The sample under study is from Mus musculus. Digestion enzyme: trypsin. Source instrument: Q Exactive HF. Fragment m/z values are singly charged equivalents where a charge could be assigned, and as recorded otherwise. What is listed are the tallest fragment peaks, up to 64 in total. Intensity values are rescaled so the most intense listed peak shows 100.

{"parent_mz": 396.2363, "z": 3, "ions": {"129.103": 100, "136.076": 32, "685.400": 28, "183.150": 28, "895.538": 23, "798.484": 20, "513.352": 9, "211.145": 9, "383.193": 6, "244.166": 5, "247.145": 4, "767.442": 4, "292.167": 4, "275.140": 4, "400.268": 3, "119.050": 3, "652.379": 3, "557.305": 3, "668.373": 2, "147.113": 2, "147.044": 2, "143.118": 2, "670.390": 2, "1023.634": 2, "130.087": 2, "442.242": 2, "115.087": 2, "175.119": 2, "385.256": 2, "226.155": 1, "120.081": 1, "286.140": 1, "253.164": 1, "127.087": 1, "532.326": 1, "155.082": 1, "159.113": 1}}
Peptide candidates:
- YKPLD(+57.02)LRPK (0.90)
Precursor mass error: +0.1 ppm | Matched intensity: 90% | Bonds covered: 8 of 8 | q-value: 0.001 | Observed mass: 1185.687 Da | Order not shown by the fragments: none
Assigned peaks:
- y1-H2O, 129.103
- y1-NH3, 130.087
- Y immonium, 136.076
- y1, 147.113
- int PL-CO, 183.150
- int PL, 211.145
- y2-H2O, 226.155
- y2, 244.166
- b2-NH3, 275.140
- int LD(+57.02), 286.140
- b2, 292.167
- int PLD(+57.02), 383.193
- y3, 400.268
- int D(+57.02)LR, 442.242
- y4, 513.352
- int PLD(+57.02)LR, 652.379
- y5-NH3, 668.373
- y5, 685.400
- y6, 798.484
- y7, 895.538
- y8, 1023.634